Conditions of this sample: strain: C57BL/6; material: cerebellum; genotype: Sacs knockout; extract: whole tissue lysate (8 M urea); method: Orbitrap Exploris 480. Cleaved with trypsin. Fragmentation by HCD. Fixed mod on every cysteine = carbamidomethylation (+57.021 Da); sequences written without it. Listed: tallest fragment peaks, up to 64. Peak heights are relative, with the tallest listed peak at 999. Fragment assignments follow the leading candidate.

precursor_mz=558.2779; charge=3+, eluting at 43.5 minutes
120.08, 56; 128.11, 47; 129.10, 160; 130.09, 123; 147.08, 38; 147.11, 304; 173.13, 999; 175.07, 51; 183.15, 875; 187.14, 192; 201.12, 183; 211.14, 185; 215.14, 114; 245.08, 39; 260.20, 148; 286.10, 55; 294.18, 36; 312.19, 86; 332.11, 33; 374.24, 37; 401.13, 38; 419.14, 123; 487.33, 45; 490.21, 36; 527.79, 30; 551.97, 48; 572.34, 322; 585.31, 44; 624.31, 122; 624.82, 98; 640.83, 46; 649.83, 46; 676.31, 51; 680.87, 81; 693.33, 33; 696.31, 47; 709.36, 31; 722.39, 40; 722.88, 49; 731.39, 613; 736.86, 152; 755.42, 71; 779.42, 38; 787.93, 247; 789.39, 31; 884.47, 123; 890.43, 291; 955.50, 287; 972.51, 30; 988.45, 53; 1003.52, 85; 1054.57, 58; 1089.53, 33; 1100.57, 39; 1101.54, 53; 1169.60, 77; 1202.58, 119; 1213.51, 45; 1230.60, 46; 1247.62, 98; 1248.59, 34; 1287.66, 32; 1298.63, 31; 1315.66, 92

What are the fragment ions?
- y1 +K, 147.11
- y2 +L, 260.20
- y3++ +I, 187.14
- y4 +N, 487.33
- y6 +MH, 755.42
- y7 +E, 884.47
- y8 +A, 955.50
- y9 +V, 1054.57
- y9++, 527.79
- y10 +D, 1169.60
- y10++, 585.31
- y11 +E, 1298.63
- y11++, 649.83
- y12++ +S, 693.33
- y13++ +S, 736.86
- b2 +TV, 201.12
- y1-H2O, 129.10
- y1-NH3, 130.09
- y11-H2O++, 640.83
- a2, 173.13
- SED internal, 332.11
- SSED internal, 419.14

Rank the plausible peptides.
TVSSEDVAEMHNILK (very high, 99%)

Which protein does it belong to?
Phosphatidylinositol 5-phosphate 4-kinase type-2 beta (PIP4K2B, P78356, Homo sapiens), residues 151 to 165; number of other genes with the same peptide: 1.

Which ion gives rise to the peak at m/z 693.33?
m/z 693.33 corresponds to y12++, i.e. the last 12 residues (SEDVAEMHNILK), charge 2+.

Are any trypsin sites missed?
There are none.

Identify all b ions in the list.
b2.